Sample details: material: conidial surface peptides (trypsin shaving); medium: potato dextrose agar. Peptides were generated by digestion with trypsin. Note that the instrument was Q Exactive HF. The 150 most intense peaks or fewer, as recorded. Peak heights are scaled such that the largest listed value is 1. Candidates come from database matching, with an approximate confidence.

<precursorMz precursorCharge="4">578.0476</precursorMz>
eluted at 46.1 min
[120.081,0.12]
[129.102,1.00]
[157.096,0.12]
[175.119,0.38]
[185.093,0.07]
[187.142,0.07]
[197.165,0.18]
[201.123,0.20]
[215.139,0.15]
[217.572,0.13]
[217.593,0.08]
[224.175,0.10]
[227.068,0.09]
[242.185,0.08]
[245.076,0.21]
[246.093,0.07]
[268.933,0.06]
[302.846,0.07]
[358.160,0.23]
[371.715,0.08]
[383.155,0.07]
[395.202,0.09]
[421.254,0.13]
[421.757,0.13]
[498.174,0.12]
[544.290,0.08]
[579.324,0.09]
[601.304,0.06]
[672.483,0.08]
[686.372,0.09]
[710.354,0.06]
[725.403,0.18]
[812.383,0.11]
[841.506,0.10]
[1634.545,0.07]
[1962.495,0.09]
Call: KLEDLSPSTHNMDVPNVTRR (confidence 0.90)
Calculated mass: 2308.1594 Da; Intensity explained: 35%; Bonds covered: 7 of 19; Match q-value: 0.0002; Observed mass: 2308.161 Da; Residues the ladder does not order: K1-L2, E3-S6, P7-H10, M12-D13, P15-R19
Peaks accounted for: 175.12 y1+ +R; 371.72 y6++; 841.51 y7+ +V; 421.25 y7++; 544.29 y9++ +MD; 601.30 y10++ +N; 242.19 b2+ +KL; 686.37 b6+; 725.40 y6-NH3+; 224.18 b2-H2O+; 358.16 int LED; 498.17 int HNMD; 421.76 y7++ 13C